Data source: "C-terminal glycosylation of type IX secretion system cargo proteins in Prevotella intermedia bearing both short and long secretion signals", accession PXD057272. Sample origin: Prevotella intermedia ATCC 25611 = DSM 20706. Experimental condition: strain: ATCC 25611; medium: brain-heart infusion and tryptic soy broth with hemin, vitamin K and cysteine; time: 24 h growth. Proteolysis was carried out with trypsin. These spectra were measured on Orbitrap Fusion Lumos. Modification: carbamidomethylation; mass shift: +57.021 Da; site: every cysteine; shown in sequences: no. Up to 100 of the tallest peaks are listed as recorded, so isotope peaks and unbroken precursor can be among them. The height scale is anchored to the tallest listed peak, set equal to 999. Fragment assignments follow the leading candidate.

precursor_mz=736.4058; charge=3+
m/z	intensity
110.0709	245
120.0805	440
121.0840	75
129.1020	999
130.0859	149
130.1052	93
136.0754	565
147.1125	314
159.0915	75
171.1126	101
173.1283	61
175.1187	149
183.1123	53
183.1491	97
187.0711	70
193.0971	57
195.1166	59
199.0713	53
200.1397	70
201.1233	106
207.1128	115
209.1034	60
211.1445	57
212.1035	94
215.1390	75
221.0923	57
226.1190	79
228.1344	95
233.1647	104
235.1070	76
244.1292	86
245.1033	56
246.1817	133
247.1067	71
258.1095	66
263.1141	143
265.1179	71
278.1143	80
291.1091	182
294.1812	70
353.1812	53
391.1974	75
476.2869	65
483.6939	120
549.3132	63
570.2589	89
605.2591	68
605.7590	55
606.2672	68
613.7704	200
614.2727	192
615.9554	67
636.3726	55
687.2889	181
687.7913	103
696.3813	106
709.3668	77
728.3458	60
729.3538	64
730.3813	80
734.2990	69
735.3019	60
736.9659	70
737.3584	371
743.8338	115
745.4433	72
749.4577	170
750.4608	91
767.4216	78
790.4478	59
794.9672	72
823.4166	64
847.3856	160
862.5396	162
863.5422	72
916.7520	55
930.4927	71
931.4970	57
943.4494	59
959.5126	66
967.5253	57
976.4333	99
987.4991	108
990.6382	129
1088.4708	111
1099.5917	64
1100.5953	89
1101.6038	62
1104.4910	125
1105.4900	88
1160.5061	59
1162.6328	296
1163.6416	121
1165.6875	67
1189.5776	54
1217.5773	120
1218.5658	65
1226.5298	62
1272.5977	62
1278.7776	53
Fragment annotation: y1 +K (147.1125) | y2 +V (246.1817) | y5 +YNL (636.3726) | y6 +I (749.4577) | y7 +I (862.5396) | y8 +K (990.6382) | y13++ (794.9672) | b6 (734.2990) | b7 +I (847.3856) | b8 +E (976.4333) | b9 +Q (1104.4910) | b10 +I (1217.5773) | y1-H2O (129.1020) | y1-NH3 (130.0859) | a2 (247.1067) | a10 (1189.5776) | int(IYN) (391.1974) | imm. Y (136.0754) | y1-H2O 13C (130.1052) | b6 13C (735.3019) | y6 13C (750.4608) | y7 13C (863.5422) | b9 13C (1105.4900)
Hits:
- (pyro)-QYTDKDIEQIKIIYNLVK [0.99]
Molecular formula: C102H163N23O31 | Monoisotopic mass: 2206.1885 Da | Share of listed intensity explained: 35% | Bonds covered: 11 of 17 | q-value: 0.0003